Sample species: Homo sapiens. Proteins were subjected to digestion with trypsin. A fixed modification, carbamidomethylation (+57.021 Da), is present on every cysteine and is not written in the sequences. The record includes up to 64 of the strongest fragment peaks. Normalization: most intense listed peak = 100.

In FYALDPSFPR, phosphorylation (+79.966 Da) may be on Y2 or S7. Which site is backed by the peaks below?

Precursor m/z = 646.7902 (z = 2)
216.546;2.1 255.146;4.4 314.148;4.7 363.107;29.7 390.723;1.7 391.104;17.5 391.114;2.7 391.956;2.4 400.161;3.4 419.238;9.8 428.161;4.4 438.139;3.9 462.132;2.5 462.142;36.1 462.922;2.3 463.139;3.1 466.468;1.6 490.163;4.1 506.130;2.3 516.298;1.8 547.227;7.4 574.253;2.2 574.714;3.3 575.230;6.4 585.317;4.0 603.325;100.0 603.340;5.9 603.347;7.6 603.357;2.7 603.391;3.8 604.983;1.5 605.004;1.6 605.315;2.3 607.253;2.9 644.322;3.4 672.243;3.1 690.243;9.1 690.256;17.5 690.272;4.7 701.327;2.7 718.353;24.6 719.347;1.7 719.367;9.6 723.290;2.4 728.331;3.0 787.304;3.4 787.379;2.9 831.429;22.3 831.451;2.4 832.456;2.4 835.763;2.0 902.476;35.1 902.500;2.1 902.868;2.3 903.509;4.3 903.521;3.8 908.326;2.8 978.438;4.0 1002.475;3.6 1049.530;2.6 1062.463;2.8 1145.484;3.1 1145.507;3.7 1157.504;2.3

Site: Y2. Peptide: FY[Phospho]ALDPSFPR. The ion evidence from b3 at 462.142, y5 at 603.325 and y8 at 902.476 matches a modified Y2 and not a modification on S7.

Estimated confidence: 99%
Ions assigned:
255.146  y2-NH3
363.107  a2
391.104  b2
419.238  y3
428.161  int(Y[Phospho]AL)
462.142  b3
575.230  b4
585.317  y5-H2O
603.325  y5
672.243  b5-H2O
690.256  b5
701.327  y6-NH3
718.353  y6
787.304  b6
831.429  y7
902.476  y8
1145.507  y9